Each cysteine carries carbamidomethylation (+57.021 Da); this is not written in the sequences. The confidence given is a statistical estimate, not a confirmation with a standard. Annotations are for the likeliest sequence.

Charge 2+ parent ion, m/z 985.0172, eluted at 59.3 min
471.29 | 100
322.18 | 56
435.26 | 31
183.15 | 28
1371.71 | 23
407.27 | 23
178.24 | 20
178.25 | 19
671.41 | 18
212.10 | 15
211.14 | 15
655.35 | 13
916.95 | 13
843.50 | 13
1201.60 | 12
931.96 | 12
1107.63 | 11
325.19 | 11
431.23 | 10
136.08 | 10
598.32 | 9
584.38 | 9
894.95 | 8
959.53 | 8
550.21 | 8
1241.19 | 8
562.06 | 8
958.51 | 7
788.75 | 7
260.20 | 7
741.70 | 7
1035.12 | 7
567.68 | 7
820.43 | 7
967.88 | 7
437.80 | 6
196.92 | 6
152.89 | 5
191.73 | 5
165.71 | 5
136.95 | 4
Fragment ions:
  260.20 y(2) +IK
  471.29 y(4) +PN
  584.38 y(5) +L
  671.41 y(6) +S
  843.50 y(8) +AT
  958.51 y(9) +D
  1201.60 y(11) +NE
  1371.71 y(13) +GL
  322.18 b(3) +(pyro)-QLP
  435.26 b(4) +L
  598.32 b(5) +Y
  655.35 b(6) +G
  407.27 a(4)
  183.15 internal LP-CO
  211.14 internal LP
  212.10 internal PN
  325.19 internal LPN
  431.23 internal PLYG
  136.08 Imm-Y
What it could be:
- (pyro)-QLPLYGLNEDATSLPNIK [very high]
Mods: cyclisation to pyroglutamate on the N-terminus
Chemical formula: C89H141N21O29
Explained intensity: 69%
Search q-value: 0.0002
Precursor neutral mass: 1968.020 Da
Residues the ladder does not order: Q1-P3, N8-E9, A11-T12, P15-N16, I17-K18

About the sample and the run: The sample derives from Prevotella intermedia ATCC 25611 = DSM 20706. The digest was prepared with trypsin. Spectra were acquired by HCD fragmentation; the instrument was Orbitrap Fusion Lumos.